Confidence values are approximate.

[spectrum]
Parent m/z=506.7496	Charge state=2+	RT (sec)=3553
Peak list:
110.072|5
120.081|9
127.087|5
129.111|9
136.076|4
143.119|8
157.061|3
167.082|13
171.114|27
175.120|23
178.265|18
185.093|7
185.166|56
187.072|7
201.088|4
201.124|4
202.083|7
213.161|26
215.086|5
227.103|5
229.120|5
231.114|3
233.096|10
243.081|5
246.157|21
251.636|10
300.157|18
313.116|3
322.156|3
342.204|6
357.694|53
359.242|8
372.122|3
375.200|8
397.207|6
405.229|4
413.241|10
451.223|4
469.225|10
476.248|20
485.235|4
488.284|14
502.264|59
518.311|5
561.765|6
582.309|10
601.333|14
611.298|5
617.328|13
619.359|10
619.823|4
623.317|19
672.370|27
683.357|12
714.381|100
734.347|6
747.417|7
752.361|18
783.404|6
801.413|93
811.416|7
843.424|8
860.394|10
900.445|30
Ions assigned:
mz,ion
120.081,immonium F
175.120,y1
202.083,b2
313.116,b3-NH3
322.156,y2
397.207,y6-H2O²⁺
405.229,y3-CH4SO
469.225,y3
518.311,y4-CH4SO
582.309,y4
619.359,y5-CH4SO
683.357,y5
747.417,y6-CH4SO
811.416,y6
Interpretation: SNQTLFM[+15.9949]R
ID confidence: 90%
Could also be: n/a
Modifications: oxidation on M7 | Protein match: Glucose-6-phosphate 1-dehydrogenase (zwf1, Q2KCB6) | Protein positions: 431-438 | Species: Rhizobium etli | Residues whose order the peaks leave open: S1-N2
Another precursor seems to contribute: LGEPEEIAR [z=2] - b2 171.114, y2 246.157, b3 300.157, y3 359.242, y4 488.284, y5 617.328, y6 714.381, y7 843.424, y8 900.445

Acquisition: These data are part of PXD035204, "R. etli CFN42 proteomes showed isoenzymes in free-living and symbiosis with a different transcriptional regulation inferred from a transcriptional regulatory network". The sample material stems from Rhizobium etli CFN 42. The sample: strain: CFN42; material: bacteroids from root nodules; setting: symbiosis with Phaseolus vulgaris; time: 18 days post-inoculation. The digestion used trypsin. MS instrument: LTQ | fragmentation: HCD.